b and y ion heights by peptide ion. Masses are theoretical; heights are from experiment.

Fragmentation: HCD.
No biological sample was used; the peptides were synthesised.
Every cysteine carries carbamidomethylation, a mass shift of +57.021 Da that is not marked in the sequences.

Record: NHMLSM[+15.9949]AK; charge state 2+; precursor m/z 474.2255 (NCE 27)
<pre>
147.113 = 13% y1
218.150 = 6% y2
252.109 = 100% b2
383.150 = 30% b3
417.204 = 56% y7++
452.217 = 20% y4
496.234 = 5% b4
565.301 = 42% y5
583.266 = 5% b5
696.342 = 97% y6
801.338 = 7% b7
</pre>

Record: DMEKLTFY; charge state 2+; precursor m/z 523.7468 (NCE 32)
<pre>
182.081 = 100% y1
247.075 = 17% b2
329.150 = 25% y2
376.117 = 11% b3
430.197 = 2% y3
504.212 = 7% b4
543.281 = 1% y4
617.296 = 13% b5
671.376 = 11% y5
718.344 = 20% b6
800.419 = 20% y6
865.412 = 6% b7
</pre>

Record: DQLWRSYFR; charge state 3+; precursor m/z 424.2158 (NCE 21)
<pre>
244.093 = 22% b2
322.187 = 4% y2
357.177 = 3% b3
364.696 = 11% y5++
457.735 = 44% y6++
485.251 = 1% y3
514.277 = 100% y7++
572.283 = 5% y4
578.307 = 3% y8++
</pre>

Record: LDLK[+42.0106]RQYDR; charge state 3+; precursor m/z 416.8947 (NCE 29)
<pre>
175.119 = 18% y1
229.118 = 5% b2
369.188 = 4% y5++
454.241 = 11% y6++
510.783 = 54% y7++
568.296 = 100% y8++
581.268 = 3% y4
</pre>